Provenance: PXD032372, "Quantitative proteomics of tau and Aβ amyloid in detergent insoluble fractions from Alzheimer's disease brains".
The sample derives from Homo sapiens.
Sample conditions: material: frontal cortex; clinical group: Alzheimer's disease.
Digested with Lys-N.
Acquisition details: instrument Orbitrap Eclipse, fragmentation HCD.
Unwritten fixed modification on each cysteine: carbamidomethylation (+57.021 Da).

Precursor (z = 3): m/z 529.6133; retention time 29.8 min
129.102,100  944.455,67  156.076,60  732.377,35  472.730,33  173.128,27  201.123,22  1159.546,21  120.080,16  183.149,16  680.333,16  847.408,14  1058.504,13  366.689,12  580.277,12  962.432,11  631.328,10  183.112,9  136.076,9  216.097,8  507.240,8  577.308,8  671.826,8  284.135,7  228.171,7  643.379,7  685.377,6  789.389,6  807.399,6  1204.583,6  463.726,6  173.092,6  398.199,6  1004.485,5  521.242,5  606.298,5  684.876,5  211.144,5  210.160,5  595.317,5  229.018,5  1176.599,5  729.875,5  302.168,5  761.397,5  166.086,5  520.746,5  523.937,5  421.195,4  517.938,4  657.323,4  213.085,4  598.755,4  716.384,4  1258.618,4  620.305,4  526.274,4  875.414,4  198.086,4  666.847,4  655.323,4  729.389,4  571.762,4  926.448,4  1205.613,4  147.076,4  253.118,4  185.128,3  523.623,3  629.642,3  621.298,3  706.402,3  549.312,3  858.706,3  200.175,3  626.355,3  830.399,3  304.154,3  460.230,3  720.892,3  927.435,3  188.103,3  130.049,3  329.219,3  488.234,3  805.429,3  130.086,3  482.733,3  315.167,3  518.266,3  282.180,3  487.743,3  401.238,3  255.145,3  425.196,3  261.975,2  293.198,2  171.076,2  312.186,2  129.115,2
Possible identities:
- KVTVTNPDTGRYVH, 99%
Mods: none; Molecular formula: C69H111N21O22; Calculated monoisotopic mass: 1585.8213 Da; Protein match: Contactin-1 (CNTN1, Q12860); Observed mass: 1585.818 Da
Marked peaks: 156.076 -> y1 | 255.145 -> y2 | 631.328 -> y5 | 732.377 -> y6 | 366.689 -> y6^2 | 847.408 -> y7 | 944.455 -> y8 | 472.730 -> y8^2 | 1058.504 -> y9 | 1159.546 -> y10 | 580.277 -> y10^2 | 1258.618 -> y11 | 680.333 -> y12^2 | 729.875 -> y13^2 | 228.171 -> b2 | 329.219 -> b3 | 643.379 -> b6 | 666.847 -> b12^2 | 716.384 -> b13^2 | 926.448 -> y8-18 | 927.435 -> y8-17 | 463.726 -> y8-18^2 | 520.746 -> y9-18^2 | 521.242 -> y9-17^2 | 571.762 -> y10-17^2 | 621.298 -> y11-17^2 | 671.826 -> y12-17^2 | 210.160 -> b2-18 | 211.144 -> b2-17 | 312.186 -> b3-17 | 626.355 -> b6-17 | 200.175 -> a2 | 523.937 -> precursor-17^3 | 173.128 -> VT-28 internal | 183.112 -> VT-18 internal | 188.103 -> TN-28 internal | 198.086 -> TN-18 internal | 201.123 -> VT internal | 213.085 -> PD internal | 216.097 -> TN internal | 302.168 -> TVT internal | 315.167 -> VTN internal | 401.238 -> VTVT internal | 129.115 -> imm R | 136.076 -> imm Y